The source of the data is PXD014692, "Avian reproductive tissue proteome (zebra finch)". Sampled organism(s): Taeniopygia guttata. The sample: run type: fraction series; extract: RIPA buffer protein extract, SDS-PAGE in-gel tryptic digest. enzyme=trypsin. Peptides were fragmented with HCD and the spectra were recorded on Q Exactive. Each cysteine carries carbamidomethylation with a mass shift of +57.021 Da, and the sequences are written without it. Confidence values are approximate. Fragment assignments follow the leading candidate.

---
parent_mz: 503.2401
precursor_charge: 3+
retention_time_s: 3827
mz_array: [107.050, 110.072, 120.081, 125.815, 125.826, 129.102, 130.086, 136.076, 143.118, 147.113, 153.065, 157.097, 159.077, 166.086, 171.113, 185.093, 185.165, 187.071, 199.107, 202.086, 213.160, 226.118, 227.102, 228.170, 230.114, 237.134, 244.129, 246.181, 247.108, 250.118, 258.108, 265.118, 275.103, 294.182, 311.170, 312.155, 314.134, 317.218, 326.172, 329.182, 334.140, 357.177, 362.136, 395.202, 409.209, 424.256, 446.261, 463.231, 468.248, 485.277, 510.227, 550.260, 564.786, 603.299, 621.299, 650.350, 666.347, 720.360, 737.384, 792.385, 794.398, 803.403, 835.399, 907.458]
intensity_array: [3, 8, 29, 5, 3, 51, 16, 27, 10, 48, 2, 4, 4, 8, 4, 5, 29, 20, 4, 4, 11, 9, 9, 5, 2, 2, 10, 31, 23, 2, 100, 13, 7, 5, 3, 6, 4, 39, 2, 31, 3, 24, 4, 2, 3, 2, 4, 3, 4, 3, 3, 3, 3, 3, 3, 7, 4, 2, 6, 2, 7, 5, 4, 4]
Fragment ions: immonium F 120.081 | immonium Y 136.076 | a2+ 265.118 | immonium H 110.072 | y1+ 166.086 | b2-H2O+ 275.103 | y2+ 294.182 | y7+ 803.403 | y6+ 666.347 | b3-H2O+ 362.136 | y3+ 409.209 | y10++ 564.786 | b10++ 550.260
Rank 1: EYSPEVHSAVDKF
Probability correct: 0.85
Modified residues: none
Formula: C68H98N16O23
Taxon: Taeniopygia guttata
Measured neutral mass: 1506.698 Da
Residues whose order the peaks leave open: E1-S3, P4-V6, S8-V10